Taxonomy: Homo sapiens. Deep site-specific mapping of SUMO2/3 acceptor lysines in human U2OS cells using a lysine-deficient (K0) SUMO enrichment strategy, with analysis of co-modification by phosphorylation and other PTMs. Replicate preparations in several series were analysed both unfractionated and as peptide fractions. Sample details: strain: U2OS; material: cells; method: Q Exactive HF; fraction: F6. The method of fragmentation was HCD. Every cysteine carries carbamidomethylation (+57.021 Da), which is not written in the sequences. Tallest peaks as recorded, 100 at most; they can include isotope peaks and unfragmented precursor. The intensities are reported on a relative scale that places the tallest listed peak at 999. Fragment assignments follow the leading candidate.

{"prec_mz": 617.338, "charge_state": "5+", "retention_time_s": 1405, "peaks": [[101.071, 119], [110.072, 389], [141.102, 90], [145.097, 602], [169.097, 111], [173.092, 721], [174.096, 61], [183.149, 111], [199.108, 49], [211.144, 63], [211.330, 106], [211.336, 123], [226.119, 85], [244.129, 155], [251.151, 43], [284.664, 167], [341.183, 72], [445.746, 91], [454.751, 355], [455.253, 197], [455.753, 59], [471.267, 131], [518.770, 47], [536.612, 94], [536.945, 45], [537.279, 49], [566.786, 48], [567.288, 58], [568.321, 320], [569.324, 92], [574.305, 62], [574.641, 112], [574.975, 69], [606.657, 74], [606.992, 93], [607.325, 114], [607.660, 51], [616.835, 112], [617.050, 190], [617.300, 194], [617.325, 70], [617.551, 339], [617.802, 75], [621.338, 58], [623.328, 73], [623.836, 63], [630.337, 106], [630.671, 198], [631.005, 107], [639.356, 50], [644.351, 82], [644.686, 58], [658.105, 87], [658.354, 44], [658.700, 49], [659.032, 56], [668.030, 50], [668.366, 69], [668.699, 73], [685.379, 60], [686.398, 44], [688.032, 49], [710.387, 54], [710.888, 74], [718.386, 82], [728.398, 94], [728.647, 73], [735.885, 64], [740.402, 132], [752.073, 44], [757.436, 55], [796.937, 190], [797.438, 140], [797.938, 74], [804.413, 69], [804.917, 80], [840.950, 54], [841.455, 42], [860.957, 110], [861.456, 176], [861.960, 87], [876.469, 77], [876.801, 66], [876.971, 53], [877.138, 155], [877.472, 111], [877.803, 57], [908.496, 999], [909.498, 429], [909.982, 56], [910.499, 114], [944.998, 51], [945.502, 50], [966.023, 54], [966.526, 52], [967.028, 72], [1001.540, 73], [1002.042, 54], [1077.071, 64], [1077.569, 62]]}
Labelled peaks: 471.267 = y4 | 568.321 = y5 +P | 284.664 = y5²⁺ | 639.356 = y6 +A | 740.402 = y7 +T | 908.496 = y9 +PA | 454.751 = y9²⁺ | 796.937 = y15²⁺ | 1077.071 = y20²⁺ | 718.386 = y20³⁺ | 173.092 = b2 +TA | 244.129 = b3 +A | 341.183 = b4 +P | 445.746 = y9-H2O²⁺ | 226.119 = b3-H2O | 145.097 = a2 | 141.102 = internal AP-CO | 169.097 = internal AP | 183.149 = internal PI-CO | 199.108 = internal PT | 211.144 = internal PI | 251.151 = internal HL | 685.379 = internal PISHHI | 686.398 = internal PIPQHL | 101.071 = imm(Q) | 110.072 = imm(H) | 174.096 = b2 isotope | 455.253 = y9²⁺ isotope | 455.753 = y9²⁺ 2nd isotope | 569.324 = y5 isotope | 797.438 = y15²⁺ isotope | 797.938 = y15²⁺ 2nd isotope | 909.498 = y9 isotope | 910.499 = y9 2nd isotope | 1077.569 = y20²⁺ isotope
What it could be:
1) TAAPIPQHLPPTHQPISHHIPATAPPAQR isolated at M+1 - 0.90
Molecular formula: C139H217N43O37 | Theoretical neutral mass: 3080.6421 Da | Share of listed intensity explained: 55% | Cleavages seen: 10 of 28 | Protein match: E3 ubiquitin-protein ligase Arkadia (RNF111, Q6ZNA4) | Observed mass: 3081.654 Da (M+1 peak) | Stretches of unproven order: T1-A2, I5-L9, P10-Q14, P15-I20, P21-A22, P26-R29